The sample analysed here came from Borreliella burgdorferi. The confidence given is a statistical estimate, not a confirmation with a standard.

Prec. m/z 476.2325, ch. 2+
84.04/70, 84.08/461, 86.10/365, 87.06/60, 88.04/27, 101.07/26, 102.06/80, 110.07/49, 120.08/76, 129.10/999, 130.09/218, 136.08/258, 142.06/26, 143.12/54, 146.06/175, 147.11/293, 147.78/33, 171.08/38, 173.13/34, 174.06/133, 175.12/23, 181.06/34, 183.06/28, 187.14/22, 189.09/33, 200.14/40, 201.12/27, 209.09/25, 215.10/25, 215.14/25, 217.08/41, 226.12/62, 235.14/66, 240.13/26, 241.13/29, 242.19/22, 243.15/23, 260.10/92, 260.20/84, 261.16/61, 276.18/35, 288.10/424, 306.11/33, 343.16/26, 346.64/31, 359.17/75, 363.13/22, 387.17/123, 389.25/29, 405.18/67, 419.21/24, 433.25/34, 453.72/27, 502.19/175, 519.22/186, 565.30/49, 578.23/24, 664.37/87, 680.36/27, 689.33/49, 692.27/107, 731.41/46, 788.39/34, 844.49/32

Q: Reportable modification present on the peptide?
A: Yes, it has acetylation on the N-terminus and oxidation on M5.

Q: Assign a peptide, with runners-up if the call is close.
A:
1) [Acetyl]-MNKEM[Oxidation]IK (prob. 90%)

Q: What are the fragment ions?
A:
  129.10 y1-H2O
  84.08 immonium K-NH3
  288.10 b2
  86.10 immonium L/I
  147.11 y1
  130.09 y1-NH3
  519.22 int. NKEM[Oxidation]
  146.06 a1
  174.06 b1
  387.17 int. KEM[Oxidation]-H2O
  692.27 b5
  260.10 a2
  664.37 y5
  260.20 y2
  102.06 immonium E
  84.04 immonium E-H2O
  405.18 int. KEM[Oxidation]
  87.06 immonium N
  346.64 b5^2+
  242.19 y2-H2O

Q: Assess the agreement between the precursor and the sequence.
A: Theory gives m/z 476.2355; the error is then -6.4 ppm.

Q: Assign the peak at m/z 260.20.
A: Peak m/z 260.20 -> y2: the last 2 residues (IK), charge 1+.

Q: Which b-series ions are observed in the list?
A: b1, b2 and b5.

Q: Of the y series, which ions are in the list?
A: y1, y2 and y5.